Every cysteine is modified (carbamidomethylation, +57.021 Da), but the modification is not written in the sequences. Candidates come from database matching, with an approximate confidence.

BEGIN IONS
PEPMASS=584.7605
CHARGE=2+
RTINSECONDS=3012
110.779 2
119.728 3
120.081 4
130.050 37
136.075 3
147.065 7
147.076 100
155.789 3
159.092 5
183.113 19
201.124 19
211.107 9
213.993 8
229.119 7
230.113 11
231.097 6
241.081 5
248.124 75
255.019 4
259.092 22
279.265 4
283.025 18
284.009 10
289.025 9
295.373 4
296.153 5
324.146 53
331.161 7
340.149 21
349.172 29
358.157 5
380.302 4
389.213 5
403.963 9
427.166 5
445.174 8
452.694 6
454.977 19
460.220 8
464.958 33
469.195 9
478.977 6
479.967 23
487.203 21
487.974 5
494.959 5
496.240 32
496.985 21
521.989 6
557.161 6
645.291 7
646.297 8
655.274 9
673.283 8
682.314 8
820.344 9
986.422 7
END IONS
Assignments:
* 445.17 = b3 +CHF
* 496.24 = y7-NH3^2
* 120.08 = immonium F
* 159.09 = immonium W
Candidates:
1. CHFWFTTK(+42.01) 50%
2. (+42.01)-CHFWFTTK 5%
Neutral mass: 1167.506 Da

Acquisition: Sample organism: Homo sapiens. Digest: trypsin. Fragmentation: HCD.